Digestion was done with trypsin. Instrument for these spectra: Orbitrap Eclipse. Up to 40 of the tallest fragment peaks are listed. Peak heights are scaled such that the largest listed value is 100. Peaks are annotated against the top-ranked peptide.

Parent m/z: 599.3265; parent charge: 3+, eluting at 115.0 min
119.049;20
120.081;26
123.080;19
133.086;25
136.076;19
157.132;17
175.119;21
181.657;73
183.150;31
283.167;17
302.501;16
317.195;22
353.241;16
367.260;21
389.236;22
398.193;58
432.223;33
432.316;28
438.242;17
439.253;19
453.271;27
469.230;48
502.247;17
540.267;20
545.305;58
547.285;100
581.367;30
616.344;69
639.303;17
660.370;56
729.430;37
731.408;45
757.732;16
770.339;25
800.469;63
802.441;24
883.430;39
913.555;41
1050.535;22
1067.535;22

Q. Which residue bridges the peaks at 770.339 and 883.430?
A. Delta = 113.091; match: leucine or isoleucine (L/I) (residue mass 113.084).

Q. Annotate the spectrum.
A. {"175.119": "y1+", "317.195": "y3+", "432.223": "y4+", "545.305": "y5+", "616.344": "y6+", "729.430": "y7+", "770.339": "b9+", "800.469": "y8+", "883.430": "b10+", "913.555": "y9+", "1050.535": "b12-NH3+", "1067.535": "b12+"}

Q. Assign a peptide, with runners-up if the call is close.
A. AGADGLGNNLLALAIDAAR
ID confidence: 99%

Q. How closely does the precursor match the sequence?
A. By calculation the m/z is 599.3269, which means an error of -0.6 ppm.

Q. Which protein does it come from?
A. Probable methylmalonyl-CoA mutase large subunit (mutB, P9WJK5), residues 541 to 559.

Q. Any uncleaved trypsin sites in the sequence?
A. No site was missed.